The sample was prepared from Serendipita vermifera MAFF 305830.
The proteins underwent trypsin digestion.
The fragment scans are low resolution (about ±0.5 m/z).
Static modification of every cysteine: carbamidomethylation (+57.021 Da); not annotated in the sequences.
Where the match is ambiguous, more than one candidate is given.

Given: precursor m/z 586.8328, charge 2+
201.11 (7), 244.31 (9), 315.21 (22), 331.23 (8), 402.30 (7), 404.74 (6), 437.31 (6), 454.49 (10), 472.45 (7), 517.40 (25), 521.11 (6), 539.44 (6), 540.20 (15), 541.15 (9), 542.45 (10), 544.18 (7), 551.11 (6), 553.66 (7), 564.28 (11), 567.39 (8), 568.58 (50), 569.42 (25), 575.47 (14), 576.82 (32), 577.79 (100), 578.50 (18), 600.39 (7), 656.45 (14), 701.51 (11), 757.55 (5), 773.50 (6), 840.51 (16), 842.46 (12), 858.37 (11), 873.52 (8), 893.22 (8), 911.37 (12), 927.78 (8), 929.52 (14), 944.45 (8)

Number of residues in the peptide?
A total of 12 residues.

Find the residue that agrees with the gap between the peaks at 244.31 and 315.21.
Gap 70.90: alanine (A), residue mass 71.04.

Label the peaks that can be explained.
201.11 -> a2; 244.31 -> y2; 315.21 -> y3; 437.31 -> y9^2; 472.45 -> b5; 517.40 -> y5; 567.39 -> b6-H2O; 577.79 -> parent-H2O^2; 656.45 -> b7; 701.51 -> y7; 757.55 -> b8; 840.51 -> b9-H2O; 858.37 -> b9; 873.52 -> y9; 929.52 -> b10; 944.45 -> y10

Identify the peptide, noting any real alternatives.
DLATAIATTAPK (confident, 99%)